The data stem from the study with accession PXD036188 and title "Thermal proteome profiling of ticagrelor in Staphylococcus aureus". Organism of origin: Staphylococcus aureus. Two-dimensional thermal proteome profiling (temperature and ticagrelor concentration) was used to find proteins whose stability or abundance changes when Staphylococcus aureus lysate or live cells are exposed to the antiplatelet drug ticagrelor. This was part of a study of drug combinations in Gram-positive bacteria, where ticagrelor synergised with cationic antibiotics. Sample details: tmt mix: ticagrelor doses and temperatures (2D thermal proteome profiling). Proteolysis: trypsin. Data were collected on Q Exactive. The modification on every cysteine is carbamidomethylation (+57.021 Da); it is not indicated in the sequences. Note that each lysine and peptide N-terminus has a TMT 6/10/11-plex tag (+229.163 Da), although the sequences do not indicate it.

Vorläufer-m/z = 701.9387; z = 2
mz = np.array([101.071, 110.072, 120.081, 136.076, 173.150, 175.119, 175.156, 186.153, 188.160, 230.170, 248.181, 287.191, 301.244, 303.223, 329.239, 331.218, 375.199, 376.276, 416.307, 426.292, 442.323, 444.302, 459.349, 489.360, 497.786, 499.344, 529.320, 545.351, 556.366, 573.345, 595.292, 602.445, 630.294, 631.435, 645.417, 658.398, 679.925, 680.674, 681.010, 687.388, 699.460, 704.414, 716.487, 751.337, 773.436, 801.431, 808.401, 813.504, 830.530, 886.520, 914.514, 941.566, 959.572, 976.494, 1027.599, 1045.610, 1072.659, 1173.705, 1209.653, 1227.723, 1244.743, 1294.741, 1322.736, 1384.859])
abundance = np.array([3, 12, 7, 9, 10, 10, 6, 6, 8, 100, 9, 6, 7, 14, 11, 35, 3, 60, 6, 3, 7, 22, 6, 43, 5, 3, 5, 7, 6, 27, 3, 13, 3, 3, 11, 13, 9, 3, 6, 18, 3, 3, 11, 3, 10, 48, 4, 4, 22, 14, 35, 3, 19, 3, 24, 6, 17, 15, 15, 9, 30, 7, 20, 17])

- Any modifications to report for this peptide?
  Nope.

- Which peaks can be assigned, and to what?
  376.276 -> y1 +K; 489.360 -> y2 +L; 602.445 -> y3 +I; 716.487 -> y4 +N; 830.530 -> y5 +N; 959.572 -> y6 +E; 1072.659 -> y7 +L; 331.218 -> b1 +T; 444.302 -> b2 +L; 573.345 -> b3 +E; 687.388 -> b4 +N; 801.431 -> b5 +N; 914.514 -> b6 +I; 1027.599 -> b7 +L; 699.460 -> y4-NH3; 813.504 -> y5-NH3; 941.566 -> y6-H2O; 426.292 -> b2-H2O; 303.223 -> a1; 416.307 -> a2; 545.351 -> a3; 773.436 -> a5; 886.520 -> a6; 230.170 -> whole tag

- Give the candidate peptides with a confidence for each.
  #1 TLENNILK (99%)